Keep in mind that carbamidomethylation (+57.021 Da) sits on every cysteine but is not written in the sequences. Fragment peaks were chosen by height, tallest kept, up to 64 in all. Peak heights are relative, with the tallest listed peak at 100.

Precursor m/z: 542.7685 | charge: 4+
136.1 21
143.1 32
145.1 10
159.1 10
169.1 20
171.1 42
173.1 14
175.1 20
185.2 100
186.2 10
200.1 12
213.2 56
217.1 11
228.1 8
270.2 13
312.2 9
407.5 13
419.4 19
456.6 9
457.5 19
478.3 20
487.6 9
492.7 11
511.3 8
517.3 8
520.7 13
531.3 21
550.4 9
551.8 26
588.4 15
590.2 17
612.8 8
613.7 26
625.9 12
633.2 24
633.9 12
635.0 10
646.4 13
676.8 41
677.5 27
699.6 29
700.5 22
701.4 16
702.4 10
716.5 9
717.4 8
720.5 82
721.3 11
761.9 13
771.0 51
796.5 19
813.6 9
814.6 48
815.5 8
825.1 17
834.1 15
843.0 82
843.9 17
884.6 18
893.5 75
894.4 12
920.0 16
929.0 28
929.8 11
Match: LVVATGSTSSYFGHDEWRR
Confidence in the match: 99%
Modified residues: none; Backbone bonds with an ion: 12 of 18; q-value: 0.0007; Source protein: NADH:ubiquinone reductase (non-electrogenic) (N4G62_01435, A0ABU5LL99); Position in protein: 108-126; Precursor neutral mass: 2167.045 Da; Residues the ladder does not order: L1-V2, Y11-D15, W17-R18
Fragment matches:
136.1 → Y immonium
159.1 → W immonium
175.1 → y1
185.2 → a2
213.2 → b2
312.2 → b3
517.3 → y3
633.2 → y9^2
646.4 → y4
676.8 → y10^2
720.5 → y11^2
761.9 → b15^2 or y12-H2O^2
771.0 → y12^2
814.6 → y13^2
843.0 → y14^2
893.5 → y15^2
929.0 → y16^2

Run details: The study covers Rhizobium sp. Leaf68 and Sphingomonas sp. Leaf257. Proteolytic enzyme: trypsin. Tandem mass spectra were obtained on Orbitrap Fusion by means of HCD fragmentation. Fragment m/z values are accurate only to about 0.5.